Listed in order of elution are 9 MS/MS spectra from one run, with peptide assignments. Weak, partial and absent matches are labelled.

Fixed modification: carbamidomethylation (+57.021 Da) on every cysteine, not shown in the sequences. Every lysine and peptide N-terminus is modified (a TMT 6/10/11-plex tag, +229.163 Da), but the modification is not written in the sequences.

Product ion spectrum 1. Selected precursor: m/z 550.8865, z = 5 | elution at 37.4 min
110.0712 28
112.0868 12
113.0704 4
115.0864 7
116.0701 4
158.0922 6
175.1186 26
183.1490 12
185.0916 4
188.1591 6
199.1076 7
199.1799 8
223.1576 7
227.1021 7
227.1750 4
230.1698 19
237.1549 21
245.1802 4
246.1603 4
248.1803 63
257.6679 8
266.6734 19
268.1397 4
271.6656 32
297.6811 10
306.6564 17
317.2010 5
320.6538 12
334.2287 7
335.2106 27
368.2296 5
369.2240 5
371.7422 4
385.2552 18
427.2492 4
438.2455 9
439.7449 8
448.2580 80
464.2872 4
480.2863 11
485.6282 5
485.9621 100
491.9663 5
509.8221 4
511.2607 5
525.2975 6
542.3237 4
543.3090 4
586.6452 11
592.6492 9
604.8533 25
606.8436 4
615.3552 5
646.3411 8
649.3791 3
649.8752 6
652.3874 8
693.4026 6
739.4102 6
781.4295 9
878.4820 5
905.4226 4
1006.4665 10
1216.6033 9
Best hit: SRS(ph)PITTNHRPSPDPEQRPLR - good, 85%
Assigned peaks: 175.1186: y1, 385.2552: y3, 335.2106: y5^2, 448.2580: y7^2, 646.3411: y11^2, 317.2010: b1, 237.1549: b2^2, 320.6538: b3^2, 158.0922: y1-NH3, 368.2296: y3-NH3, 652.3874: y5-NH3, 781.4295: y6-NH3, 878.4820: y7-NH3, 439.7449: y7-NH3^2, 542.3237: b3-H3PO4, 271.6656: b3-H3PO4^2, 438.2455: RPSP internal, 511.2607: PEQR internal, 110.0712: H immonium, 112.0868: R-NH3 immonium, 230.1698: cleaved tag

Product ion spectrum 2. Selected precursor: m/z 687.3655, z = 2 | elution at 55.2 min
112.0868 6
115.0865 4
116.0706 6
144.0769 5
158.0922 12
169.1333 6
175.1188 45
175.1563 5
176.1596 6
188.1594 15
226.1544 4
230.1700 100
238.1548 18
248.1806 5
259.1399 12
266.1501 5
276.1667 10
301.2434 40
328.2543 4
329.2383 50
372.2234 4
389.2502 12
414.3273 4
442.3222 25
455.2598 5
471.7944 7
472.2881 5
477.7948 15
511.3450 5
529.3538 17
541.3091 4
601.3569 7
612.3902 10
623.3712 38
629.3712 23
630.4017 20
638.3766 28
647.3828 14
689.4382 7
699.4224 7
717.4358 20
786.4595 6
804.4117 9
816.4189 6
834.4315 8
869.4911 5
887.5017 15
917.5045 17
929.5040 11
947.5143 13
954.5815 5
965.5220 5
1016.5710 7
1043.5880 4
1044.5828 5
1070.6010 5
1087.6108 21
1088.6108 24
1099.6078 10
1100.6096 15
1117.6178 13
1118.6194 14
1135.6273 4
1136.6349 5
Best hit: VLSTSST(ph)LTR - fair, 80% or VLSTSS(ph)TLTR - speculative, 15%
Localization is not certain.
Assigned peaks (top candidate): 175.1188: y1, 276.1667: y2, 389.2502: y3, 329.2383: b1, 442.3222: b2, 529.3538: b3, 630.4017: b4, 717.4358: b5, 158.0922: y1-NH3, 259.1399: y2-NH3, 372.2234: y3-NH3, 472.2881: y4-H3PO4, 834.4315: y8-H3PO4, 947.5143: y9-H3PO4, 511.3450: b3-H2O, 612.3902: b4-H2O, 699.4224: b5-H2O, 786.4595: b6-H2O, 887.5017: b7-H3PO4, 301.2434: a1, 414.3273: a2, 689.4382: a5, 638.3766: prec-H3PO4^2, 112.0868: R-NH3 immonium, 230.1700: cleaved tag

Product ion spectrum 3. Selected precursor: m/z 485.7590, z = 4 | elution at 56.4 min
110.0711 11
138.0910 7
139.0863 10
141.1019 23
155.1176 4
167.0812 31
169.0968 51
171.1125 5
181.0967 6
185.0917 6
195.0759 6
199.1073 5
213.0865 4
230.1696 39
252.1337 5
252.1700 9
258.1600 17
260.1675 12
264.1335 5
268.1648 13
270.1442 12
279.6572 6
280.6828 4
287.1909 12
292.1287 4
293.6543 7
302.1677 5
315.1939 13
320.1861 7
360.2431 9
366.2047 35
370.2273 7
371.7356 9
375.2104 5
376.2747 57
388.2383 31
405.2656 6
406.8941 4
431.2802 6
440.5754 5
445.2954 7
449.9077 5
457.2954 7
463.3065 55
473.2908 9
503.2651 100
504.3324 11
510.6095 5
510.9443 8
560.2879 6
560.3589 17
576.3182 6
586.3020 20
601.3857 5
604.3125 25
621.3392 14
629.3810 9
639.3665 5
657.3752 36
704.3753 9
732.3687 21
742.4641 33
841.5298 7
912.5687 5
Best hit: GTDTQTPAVLS(ph)PSK - firm, 99%
Assigned peaks: 376.2747: y1, 463.3065: y2, 560.3589: y3, 280.6828: y3^2, 287.1909: b1, 388.2383: b2, 503.2651: b3, 604.3125: b4, 732.3687: b5, 445.2954: y2-H2O, 629.3810: y4-H3PO4, 315.1939: y4-H3PO4^2, 742.4641: y5-H3PO4, 371.7356: y5-H3PO4^2, 841.5298: y6-H3PO4, 912.5687: y7-H3PO4, 370.2273: b2-H2O, 586.3020: b4-H2O, 360.2431: a2, 576.3182: a4, 704.3753: a5, 141.1019: PA-CO internal, 167.0812: PS-H2O internal, 169.0968: PA internal, 171.1125: AV internal, 181.0967: TP-H2O internal, 185.0917: PS internal, 199.1073: TP internal, 252.1337: TPA-H2O internal, 268.1648: PAV internal, 270.1442: TPA internal, 230.1696: cleaved tag

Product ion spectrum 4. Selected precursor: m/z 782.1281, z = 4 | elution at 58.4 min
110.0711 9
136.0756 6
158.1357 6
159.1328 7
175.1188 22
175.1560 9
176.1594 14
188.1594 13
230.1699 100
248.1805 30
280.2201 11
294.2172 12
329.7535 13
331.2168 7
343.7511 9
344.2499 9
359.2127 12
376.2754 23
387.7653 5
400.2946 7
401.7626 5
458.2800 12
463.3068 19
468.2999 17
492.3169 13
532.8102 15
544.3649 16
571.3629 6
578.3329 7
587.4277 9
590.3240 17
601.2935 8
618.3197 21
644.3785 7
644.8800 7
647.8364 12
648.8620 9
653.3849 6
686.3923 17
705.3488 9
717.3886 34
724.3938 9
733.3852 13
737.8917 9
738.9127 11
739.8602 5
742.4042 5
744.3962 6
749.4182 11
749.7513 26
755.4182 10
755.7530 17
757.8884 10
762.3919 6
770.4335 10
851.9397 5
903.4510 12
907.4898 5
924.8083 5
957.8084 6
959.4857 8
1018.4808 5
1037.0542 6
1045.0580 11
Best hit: KVLS(ph)DS(ph)EDEEKDADVPGTSTR - good, 90%
Assigned peaks: 175.1188: y1, 618.3197: y6, 717.3886: y7, 903.4510: y9, 1018.4808: y10, 587.4277: b1, 294.2172: b1^2, 343.7511: b2^2, 400.2946: b3^2, 601.2935: y6-NH3, 492.3169: b5-H3PO4^2, 230.1699: cleaved tag

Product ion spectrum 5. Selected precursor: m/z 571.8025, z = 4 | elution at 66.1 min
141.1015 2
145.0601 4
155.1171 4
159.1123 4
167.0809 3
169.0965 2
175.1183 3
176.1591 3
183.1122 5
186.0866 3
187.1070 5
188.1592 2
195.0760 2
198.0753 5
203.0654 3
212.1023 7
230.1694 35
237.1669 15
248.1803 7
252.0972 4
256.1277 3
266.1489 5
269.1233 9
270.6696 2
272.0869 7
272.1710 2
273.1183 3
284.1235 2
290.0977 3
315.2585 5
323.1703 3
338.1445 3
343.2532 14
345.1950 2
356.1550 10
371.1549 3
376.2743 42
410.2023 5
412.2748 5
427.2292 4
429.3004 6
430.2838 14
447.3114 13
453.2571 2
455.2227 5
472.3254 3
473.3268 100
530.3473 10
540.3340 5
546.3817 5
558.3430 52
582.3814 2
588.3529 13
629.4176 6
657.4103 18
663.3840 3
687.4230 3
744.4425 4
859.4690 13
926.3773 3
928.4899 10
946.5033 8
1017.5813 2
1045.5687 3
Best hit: LSQVSDSVS(ph)GQTVVDPK - tentative, 50% or LSQVSDSVSGQT(ph)VVDPK - tentative, 50%
Localization is not certain.
Assigned peaks (top candidate): 376.2743: y1, 473.3268: y2, 237.1669: y2^2, 588.3529: y3, 687.4230: y4, 343.2532: b1, 430.2838: b2, 558.3430: b3, 657.4103: b4, 744.4425: b5, 859.4690: b6, 946.5033: b7, 1045.5687: b8, 412.2748: b2-H2O, 540.3340: b3-H2O, 928.4899: b7-H2O, 315.2585: a1, 530.3473: a3, 629.4176: a4, 159.1123: VS-CO internal, 169.0965: VS-H2O internal, 186.0866: GQ internal, 187.1070: VS internal, 203.0654: SD internal, 272.0869: SDS-H2O internal, 290.0977: SDS internal, 230.1694: cleaved tag

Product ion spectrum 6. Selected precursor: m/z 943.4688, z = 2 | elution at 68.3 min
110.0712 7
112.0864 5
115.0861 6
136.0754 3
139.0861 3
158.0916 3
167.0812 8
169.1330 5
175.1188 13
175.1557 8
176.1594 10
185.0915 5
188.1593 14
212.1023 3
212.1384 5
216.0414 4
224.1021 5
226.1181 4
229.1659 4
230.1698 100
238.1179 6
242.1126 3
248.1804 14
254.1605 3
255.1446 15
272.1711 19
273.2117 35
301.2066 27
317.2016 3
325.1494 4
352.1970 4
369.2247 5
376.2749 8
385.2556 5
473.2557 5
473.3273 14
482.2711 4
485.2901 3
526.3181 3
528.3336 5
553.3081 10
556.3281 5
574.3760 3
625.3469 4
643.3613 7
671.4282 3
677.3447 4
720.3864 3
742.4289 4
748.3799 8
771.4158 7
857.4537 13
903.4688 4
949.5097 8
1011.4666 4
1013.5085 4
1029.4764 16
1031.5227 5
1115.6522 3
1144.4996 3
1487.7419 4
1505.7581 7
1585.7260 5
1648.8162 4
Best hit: APSASVDSSLY(ph)NLPR - good, 85% or APSASVDSS(ph)LYNLPR - speculative, 10%
Localization is not certain.
Assigned peaks (top candidate): 175.1188: y1, 272.1711: y2, 385.2556: y3, 1029.4764: y8, 1144.4996: y9, 1585.7260: y14, 301.2066: b1, 485.2901: b3, 556.3281: b4, 643.3613: b5, 742.4289: b6, 857.4537: b7, 1031.5227: b9, 158.0916: y1-NH3, 254.1605: y2-H2O, 255.1446: y2-NH3, 482.2711: y4-NH3, 1011.4666: y8-H2O, 625.3469: b5-H2O, 1013.5085: b9-H2O, 273.2117: a1, 528.3336: a4, 112.0864: R-NH3 immonium, 136.0754: Y immonium, 216.0414: Y(ph) immonium, 230.1698: cleaved tag

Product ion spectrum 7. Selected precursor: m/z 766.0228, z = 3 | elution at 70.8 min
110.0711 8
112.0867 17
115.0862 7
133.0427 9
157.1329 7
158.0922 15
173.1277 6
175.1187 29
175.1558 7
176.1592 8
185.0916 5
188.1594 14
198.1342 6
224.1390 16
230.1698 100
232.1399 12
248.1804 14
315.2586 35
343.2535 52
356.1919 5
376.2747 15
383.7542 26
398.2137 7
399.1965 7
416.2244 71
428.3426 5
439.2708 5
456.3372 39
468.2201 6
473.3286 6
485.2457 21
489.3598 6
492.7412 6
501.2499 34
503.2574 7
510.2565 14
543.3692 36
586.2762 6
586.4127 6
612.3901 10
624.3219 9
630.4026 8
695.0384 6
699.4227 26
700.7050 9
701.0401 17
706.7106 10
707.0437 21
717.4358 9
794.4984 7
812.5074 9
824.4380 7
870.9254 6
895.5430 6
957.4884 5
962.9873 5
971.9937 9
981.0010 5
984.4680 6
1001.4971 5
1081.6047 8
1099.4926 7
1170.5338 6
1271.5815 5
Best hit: LLSSSLT(ph)ADCSLRS(ph)PSGR - good, 85% or LLSSSLT(ph)ADCS(ph)LRSPSGR - speculative, 10%
Localization is not certain.
Assigned peaks (top candidate): 175.1187: y1, 232.1399: y2, 416.2244: y4, 343.2535: b1, 456.3372: b2, 543.3692: b3, 630.4026: b4, 717.4358: b5, 158.0922: y1-NH3, 398.2137: y4-H2O, 399.1965: y4-NH3, 485.2457: y5-H3PO4, 1001.4971: y9-H3PO4, 501.2499: y9-H3PO4^2, 612.3901: b4-H2O, 699.4227: b5-H2O, 812.5074: b6-H2O, 315.2586: a1, 428.3426: a2, 185.0916: PS internal, 112.0867: R-NH3 immonium, 133.0427: C(cam) immonium, 230.1698: cleaved tag

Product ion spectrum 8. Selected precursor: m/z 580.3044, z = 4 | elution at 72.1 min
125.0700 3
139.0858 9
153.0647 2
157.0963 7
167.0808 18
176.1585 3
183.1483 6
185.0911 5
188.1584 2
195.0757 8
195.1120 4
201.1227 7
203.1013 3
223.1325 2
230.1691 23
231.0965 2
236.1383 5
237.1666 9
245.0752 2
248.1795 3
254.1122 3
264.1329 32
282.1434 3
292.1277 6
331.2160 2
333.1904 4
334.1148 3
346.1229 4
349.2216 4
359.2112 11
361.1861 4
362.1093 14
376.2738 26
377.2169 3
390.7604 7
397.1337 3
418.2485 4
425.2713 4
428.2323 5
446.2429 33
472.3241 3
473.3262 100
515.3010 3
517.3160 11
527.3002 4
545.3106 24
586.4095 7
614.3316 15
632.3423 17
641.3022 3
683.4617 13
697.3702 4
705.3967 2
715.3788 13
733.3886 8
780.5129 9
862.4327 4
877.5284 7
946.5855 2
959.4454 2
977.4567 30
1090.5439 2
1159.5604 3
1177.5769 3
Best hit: ESVSTEDLSPPS(ph)PPLPK - firm, 98%
Assigned peaks: 376.2738: y1, 473.3262: y2, 237.1666: y2^2, 586.4095: y3, 683.4617: y4, 780.5129: y5, 390.7604: y5^2, 359.2112: b1, 446.2429: b2, 545.3106: b3, 632.3423: b4, 733.3886: b5, 862.4327: b6, 977.4567: b7, 1090.5439: b8, 1177.5769: b9, 425.2713: y6-H3PO4^2, 946.5855: y7-H3PO4, 428.2323: b2-H2O, 527.3002: b3-H2O, 614.3316: b4-H2O, 715.3788: b5-H2O, 959.4454: b7-H2O, 1159.5604: b9-H2O, 331.2160: a1, 418.2485: a2, 517.3160: a3, 705.3967: a5, 157.0963: SP-CO internal, 167.0808: SP-H2O internal, 185.0911: SP internal, 195.1120: PP internal, 201.1227: LS internal, 203.1013: TE-CO internal, 231.0965: TE internal, 245.0752: ED internal, 264.1329: SPP-H2O internal, 282.1434: SPP internal, 346.1229: TED internal, 362.1093: PPS(ph) internal, 230.1691: cleaved tag

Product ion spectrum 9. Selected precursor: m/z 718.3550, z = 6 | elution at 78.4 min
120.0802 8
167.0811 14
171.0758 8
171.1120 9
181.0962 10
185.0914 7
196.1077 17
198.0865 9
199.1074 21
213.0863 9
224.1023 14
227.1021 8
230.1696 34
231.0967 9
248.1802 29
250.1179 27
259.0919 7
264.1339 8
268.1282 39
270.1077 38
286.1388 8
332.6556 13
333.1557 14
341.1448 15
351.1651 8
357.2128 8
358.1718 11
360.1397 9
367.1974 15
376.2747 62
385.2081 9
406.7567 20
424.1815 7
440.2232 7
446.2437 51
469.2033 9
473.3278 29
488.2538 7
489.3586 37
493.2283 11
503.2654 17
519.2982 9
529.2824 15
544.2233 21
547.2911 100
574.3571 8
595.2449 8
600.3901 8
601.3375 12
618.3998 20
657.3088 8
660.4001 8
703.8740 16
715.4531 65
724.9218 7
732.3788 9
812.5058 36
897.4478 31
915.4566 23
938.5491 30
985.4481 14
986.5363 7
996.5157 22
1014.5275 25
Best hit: TDTPPSSVPTSVISTPSTEEIQSETPGDAQGS(ph)PPELK - good, 85%
Assigned peaks: 376.2747: y1, 489.3586: y2, 618.3998: y3, 715.4531: y4, 812.5058: y5, 406.7567: y5^2, 446.2437: b2, 547.2911: b3, 915.4566: b7, 1014.5275: b8, 600.3901: y3-H2O, 938.5491: y7-H3PO4, 703.8740: y12-H3PO4^2, 529.2824: b3-H2O, 897.4478: b7-H2O, 996.5157: b8-H2O, 519.2982: a3, 986.5363: a8, 167.0811: PS-H2O internal, 171.1120: TP-CO internal, 181.0962: TP-H2O internal, 185.0914: PS internal, 199.1074: TP internal, 213.0863: TE-H2O internal, 227.1021: PE internal, 231.0967: TE internal, 259.0919: EE internal, 268.1282: PTS-H2O internal, 270.1077: PGD internal, 286.1388: PTS internal, 341.1448: PGDA internal, 360.1397: TEE internal, 385.2081: SVPT internal, 469.2033: PGDAQ internal, 544.2233: PSTEE internal, 657.3088: PSTEEI internal, 230.1696: cleaved tag

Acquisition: Biological source: Homo sapiens. The sample was digested using trypsin. The measurements were made on Q Exactive.